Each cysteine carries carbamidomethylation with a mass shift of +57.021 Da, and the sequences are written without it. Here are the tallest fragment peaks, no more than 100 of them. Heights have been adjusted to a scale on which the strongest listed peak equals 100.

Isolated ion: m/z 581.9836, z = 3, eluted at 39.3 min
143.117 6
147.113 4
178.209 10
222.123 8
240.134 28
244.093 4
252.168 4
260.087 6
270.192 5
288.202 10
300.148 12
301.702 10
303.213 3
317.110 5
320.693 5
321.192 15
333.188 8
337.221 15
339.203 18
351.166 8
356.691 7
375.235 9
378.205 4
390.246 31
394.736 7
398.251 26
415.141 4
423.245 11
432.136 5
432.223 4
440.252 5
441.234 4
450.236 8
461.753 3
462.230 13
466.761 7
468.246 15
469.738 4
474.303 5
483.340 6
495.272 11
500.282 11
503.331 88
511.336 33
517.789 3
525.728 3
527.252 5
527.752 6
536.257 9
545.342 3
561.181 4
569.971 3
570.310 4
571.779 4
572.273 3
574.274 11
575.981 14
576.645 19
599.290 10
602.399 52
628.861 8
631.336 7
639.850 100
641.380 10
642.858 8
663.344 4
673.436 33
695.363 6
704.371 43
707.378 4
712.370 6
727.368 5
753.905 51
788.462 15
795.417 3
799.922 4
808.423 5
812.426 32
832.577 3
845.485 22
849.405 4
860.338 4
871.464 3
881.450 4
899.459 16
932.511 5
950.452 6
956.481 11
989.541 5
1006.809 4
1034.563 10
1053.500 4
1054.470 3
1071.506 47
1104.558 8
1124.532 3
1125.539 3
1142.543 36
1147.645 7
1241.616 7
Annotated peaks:
147.11 → y1+ +K
303.21 → y2+ +R
390.25 → y3+ +S
503.33 → y4+ +L
252.17 → y4++
602.40 → y5+ +V
301.70 → y5++
673.44 → y6+ +A
337.22 → y6++
788.46 → y7+ +D
394.74 → y7++
845.49 → y8+ +G
423.25 → y8++
932.51 → y9+ +S
466.76 → y9++
989.54 → y10+ +G
495.27 → y10++
1104.56 → y11+ +D
270.19 → b2+ +RI
398.25 → b3+ +Q
511.34 → b4+ +I
320.69 → b5++ +E
378.21 → b6++ +D
812.43 → b7+ +G
899.46 → b8+ +S
450.24 → b8++
956.48 → b9+ +G
1071.51 → b10+ +D
536.26 → b10++
1142.54 → b11+ +A
571.78 → b11++
1241.62 → b12+ +V
881.45 → b8-H2O+
469.74 → b9-H2O++
1053.50 → b10-H2O+
1054.47 → b10-NH3+
527.25 → b10-H2O++
1124.53 → b11-H2O+
483.34 → a4+
871.46 → a8+
575.98 → parent-H2O+++
244.09 → int GDA
260.09 → int DGS
317.11 → int DGSG
527.75 → b10-H2O++ isotope
1125.54 → b11-H2O+ isotope
Suggested sequence: RIQIEDGSGDAVLSRK
P(correct): 99%
Mods: none
Elemental formula: C72H126N24O26
Monoisotopic mass: 1742.9275 Da
Share of listed intensity explained: 53%
Neutral mass: 1742.929 Da

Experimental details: Sampled organism(s): Macaca mulatta. Sample conditions: material: depleted plasma; health: cortical injury of primary motor cortex; time: 14 days after injury (before second infusion). The sample was digested using trypsin. Which instrument and fragmentation? Orbitrap Fusion Lumos and HCD.